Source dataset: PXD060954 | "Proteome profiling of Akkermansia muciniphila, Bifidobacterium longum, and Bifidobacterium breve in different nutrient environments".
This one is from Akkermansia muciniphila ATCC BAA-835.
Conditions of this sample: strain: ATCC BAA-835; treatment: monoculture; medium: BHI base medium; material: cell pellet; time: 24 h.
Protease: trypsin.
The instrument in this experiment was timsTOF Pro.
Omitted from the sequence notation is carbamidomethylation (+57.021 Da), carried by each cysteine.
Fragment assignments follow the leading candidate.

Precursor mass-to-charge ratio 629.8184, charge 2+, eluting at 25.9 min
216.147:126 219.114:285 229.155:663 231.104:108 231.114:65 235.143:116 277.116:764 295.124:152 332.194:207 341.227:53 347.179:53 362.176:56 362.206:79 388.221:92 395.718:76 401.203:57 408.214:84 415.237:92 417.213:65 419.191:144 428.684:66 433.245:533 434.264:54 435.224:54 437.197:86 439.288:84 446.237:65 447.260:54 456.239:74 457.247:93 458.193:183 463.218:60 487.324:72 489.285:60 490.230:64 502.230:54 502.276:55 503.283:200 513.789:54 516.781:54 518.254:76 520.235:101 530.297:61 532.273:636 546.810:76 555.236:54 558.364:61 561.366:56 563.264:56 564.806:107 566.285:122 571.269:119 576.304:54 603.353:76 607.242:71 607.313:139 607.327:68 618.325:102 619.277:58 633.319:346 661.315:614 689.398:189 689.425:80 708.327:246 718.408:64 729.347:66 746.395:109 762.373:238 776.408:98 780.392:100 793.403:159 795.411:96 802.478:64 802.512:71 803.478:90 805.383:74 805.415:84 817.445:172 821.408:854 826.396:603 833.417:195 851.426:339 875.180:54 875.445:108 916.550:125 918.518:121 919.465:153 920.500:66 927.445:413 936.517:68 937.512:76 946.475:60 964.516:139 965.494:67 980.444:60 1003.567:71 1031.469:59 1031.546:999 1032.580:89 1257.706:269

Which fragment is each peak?
m/z 295.124: y2
m/z 408.214: y3
m/z 566.285: y5
m/z 729.347: y6
m/z 826.396: y7
m/z 927.445: y8
m/z 219.114: b2
m/z 332.194: b3
m/z 433.245: b4
m/z 530.297: b5
m/z 851.426: b8
m/z 964.516: b9
m/z 277.116: y2-H2O
m/z 415.237: b4-H2O
m/z 776.408: b7-H2O
m/z 833.417: b8-H2O
m/z 936.517: a9
m/z 362.206: internal FIT
m/z 401.203: internal TGIE
m/z 419.191: internal PYTG
m/z 435.224: internal YTGI
m/z 463.218: internal TPYT
m/z 661.315: internal PYTGIE

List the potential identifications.
AFITPYTGIEF
Probability correct: 99%
Other candidates: none close

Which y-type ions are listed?
y2, y3, y5, y6, y7 and y8.